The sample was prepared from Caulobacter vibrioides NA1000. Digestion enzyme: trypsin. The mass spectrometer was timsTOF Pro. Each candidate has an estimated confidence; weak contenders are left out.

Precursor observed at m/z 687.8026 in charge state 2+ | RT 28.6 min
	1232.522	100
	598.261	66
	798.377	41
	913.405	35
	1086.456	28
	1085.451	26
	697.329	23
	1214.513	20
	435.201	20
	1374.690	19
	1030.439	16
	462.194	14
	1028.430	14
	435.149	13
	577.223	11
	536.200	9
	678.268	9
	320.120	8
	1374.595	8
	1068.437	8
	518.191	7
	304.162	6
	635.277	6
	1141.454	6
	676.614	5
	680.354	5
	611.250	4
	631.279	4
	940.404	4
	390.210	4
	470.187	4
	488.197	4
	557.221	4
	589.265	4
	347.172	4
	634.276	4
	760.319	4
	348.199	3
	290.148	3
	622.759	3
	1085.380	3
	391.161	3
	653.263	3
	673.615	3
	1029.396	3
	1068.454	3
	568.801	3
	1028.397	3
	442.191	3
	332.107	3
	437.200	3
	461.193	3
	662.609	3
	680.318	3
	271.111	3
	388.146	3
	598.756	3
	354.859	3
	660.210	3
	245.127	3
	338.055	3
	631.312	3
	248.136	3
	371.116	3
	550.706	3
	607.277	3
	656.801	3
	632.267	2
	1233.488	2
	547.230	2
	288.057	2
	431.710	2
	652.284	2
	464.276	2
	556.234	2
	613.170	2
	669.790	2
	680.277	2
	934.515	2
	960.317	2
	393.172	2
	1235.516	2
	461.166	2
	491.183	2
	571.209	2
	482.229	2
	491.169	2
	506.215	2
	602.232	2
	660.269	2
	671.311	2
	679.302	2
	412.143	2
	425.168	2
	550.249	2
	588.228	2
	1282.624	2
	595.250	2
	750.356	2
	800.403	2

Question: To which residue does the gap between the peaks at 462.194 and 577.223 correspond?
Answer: Difference 115.029, in line with aspartate (D) (residue mass 115.027).

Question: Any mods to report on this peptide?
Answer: No, none.

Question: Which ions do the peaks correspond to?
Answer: {"304.162": "y2+", "435.201": "y3+", "598.261": "y4+", "697.329": "y5+", "798.377": "y6+", "913.405": "y7+", "1028.430": "y8+", "1085.451": "y9+", "1232.522": "y10+", "652.284": "y11++", "290.148": "b3+", "347.172": "b4+", "462.194": "b5+", "577.223": "b6+", "678.268": "b7+", "940.404": "b9+", "506.215": "y8-NH3++", "1068.437": "y9-NH3+", "1214.513": "y10-H2O+", "660.269": "b7-H2O+", "1374.595": "parent+", "320.120": "int FGD", "332.107": "int DDT", "391.161": "int AFGD", "435.149": "int FGDD", "1086.456": "y9+ isotope"}

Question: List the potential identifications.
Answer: AAFGDDTVYMER (prob. 99%)

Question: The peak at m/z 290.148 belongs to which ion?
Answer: The peak at m/z 290.148 comes from b3+, that is, the first 3 residues (AAF), charge 1+.

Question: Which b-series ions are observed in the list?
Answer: b3, b4, b5, b6, b7 and b9.

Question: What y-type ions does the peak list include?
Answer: y2, y3, y4, y5, y6, y7, y8, y9, y10 and y11.